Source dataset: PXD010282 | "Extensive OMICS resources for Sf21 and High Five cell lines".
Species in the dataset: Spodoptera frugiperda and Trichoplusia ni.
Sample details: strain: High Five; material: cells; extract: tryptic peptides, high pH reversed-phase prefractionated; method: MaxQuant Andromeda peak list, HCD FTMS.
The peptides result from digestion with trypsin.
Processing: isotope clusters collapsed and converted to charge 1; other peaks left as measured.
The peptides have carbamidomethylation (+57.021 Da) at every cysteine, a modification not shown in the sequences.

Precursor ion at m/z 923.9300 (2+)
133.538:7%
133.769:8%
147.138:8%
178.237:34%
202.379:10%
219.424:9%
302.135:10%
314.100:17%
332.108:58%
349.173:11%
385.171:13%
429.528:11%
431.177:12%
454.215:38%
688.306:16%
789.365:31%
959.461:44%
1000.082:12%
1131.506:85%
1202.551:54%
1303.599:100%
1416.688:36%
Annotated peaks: 454.22 (y3 +CFK), 688.31 (y5 +SF), 789.37 (y6 +T), 959.46 (y8 +GI), 1131.51 (y10 +GD), 1202.55 (y11 +A), 1303.60 (y12 +T), 1416.69 (y13 +L), 332.11 (b3 +ESD), 431.18 (b4 +V), 314.10 (b3-H2O), 302.14 (internal-SDV)
Likeliest peptide: ESDVLTAGDGITSFCFK (confidence 99%)
Mods: only the fixed ones
Monoisotopic mass: 1845.8455 Da
Precursor mass error: -0.0 ppm
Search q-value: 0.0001
Residues whose order the peaks leave open: E1-D3, G8-D9, G10-I11, S13-F14, C15-K17